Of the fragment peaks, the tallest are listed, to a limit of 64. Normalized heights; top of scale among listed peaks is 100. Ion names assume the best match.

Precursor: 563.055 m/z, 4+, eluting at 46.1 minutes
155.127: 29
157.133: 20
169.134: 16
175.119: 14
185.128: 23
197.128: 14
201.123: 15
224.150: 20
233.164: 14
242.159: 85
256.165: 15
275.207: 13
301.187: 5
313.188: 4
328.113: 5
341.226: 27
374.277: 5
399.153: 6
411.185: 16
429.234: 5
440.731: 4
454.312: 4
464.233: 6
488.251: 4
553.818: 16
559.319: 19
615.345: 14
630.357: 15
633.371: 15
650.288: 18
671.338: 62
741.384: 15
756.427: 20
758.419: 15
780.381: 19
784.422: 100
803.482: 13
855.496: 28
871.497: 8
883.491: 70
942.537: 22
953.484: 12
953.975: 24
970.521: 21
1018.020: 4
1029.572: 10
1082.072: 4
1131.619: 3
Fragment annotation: y2 (275.21), y3 (374.28), y5 (633.37), y7 (803.48), y9 (1029.57), y11++ (615.35), b5 (650.29)
Best hit: QSYRDLKEVTPEGLQMVKK
Chance of being right: 90%
Modifications: none
Monoisotopic mass: 2248.1886 Da
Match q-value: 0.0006
Measured neutral mass: 2248.191 Da

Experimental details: The material is from Mus musculus. Sample details: material: nuclear extract; extract: GFP-trap immunoprecipitate. Digested with trypsin. For these measurements the instrument was Q Exactive HF-X and fragmentation was done by HCD.